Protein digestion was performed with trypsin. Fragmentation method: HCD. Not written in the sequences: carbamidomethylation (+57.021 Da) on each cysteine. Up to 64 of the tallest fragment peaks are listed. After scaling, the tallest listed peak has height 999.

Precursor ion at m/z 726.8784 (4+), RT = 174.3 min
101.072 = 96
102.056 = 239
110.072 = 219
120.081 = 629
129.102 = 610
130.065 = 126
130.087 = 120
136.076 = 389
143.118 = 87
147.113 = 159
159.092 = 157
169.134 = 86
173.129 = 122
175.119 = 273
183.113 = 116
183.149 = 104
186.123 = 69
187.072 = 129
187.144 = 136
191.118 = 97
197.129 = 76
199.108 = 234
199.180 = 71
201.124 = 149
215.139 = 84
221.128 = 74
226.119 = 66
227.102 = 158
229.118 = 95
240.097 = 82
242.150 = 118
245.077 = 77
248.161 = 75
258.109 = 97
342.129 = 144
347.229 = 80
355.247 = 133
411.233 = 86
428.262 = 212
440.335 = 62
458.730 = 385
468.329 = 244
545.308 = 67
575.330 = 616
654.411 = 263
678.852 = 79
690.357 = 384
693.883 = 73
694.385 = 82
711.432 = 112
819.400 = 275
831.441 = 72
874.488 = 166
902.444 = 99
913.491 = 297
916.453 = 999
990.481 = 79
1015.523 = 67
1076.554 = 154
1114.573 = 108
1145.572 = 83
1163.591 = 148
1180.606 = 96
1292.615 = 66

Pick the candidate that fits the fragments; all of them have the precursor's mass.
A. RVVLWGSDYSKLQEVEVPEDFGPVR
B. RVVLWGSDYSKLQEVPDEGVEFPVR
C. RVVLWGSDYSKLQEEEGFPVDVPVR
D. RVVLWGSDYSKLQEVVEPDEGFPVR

A, RVVLWGSDYSKLQEVEVPEDFGPVR.

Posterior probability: 0.99
Identified fragments:
m/z 101.072: imm Q
m/z 102.056: imm E
m/z 120.081: b2-NH3++
m/z 136.076: imm Y
m/z 159.092: imm W
m/z 169.134: internal-VP-CO
m/z 175.119: y1
m/z 186.123: y3++
m/z 197.129: internal-VP
m/z 199.108: internal-PE-CO
m/z 201.124: internal-EV-CO
m/z 227.102: internal-PE
m/z 229.118: internal-EV
m/z 240.097: internal-QE-H2O
m/z 242.150: internal-LQ
m/z 245.077: internal-ED
m/z 258.109: internal-QE
m/z 342.129: internal-PED
m/z 355.247: b3
m/z 411.233: y4-NH3
m/z 428.262: y4
m/z 440.335: a4
m/z 458.730: y8++
m/z 468.329: b4
m/z 575.330: y5
m/z 654.411: b5
m/z 690.357: y6
m/z 693.883: b12-H2O++
m/z 694.385: b12-H2O++ isotope
m/z 711.432: b6
m/z 819.400: y7
m/z 831.441: b14++
m/z 913.491: b8
m/z 916.453: y8
m/z 1015.523: y9
m/z 1076.554: b9
m/z 1145.572: b10-H2O
m/z 1163.591: b10